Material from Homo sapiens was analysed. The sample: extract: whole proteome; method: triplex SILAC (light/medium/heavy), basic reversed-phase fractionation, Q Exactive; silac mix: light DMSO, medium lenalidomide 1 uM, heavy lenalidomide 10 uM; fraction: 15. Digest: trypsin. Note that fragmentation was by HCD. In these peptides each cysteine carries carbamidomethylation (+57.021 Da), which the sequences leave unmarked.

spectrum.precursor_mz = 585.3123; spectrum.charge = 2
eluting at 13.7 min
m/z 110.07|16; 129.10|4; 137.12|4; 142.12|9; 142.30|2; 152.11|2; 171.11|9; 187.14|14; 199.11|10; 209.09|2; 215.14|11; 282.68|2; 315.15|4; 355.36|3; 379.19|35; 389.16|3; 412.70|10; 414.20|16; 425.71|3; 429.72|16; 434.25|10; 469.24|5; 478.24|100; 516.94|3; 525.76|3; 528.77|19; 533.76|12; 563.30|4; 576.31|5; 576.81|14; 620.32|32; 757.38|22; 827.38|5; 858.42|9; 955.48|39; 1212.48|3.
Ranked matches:
1. LTPTHGEMRK	99%
Modified residues: none
Monoisotopic mass: 1168.6023 Da
Intensity explained: 82%
From protein: ATP-binding cassette sub-family F member 1 (ABCF1, Q8NE71)
Position in protein: 675-684
Species: Homo sapiens
Measured neutral mass: 1168.610 Da
Stretches of unproven order: M8-K10
Peak assignments: 478.24 (y(8)^2), 955.48 (y(8)), 379.19 (y(6)^2), 620.32 (y(5)), 757.38 (y(6)), 528.77 (y(9)^2), 110.07 (Imm-H), 429.72 (y(7)^2), 576.81 (precursor-17^2), 187.14 (a(2)), 215.14 (b(2)), 199.11 (int(TP)), 434.25 (y(3)), 171.11 (int(TP-28)), 858.42 (y(7)), 469.24 (y(8)-18^2), 576.31 (precursor-18^2), 563.30 (y(4)), 129.10 (y(1)-18)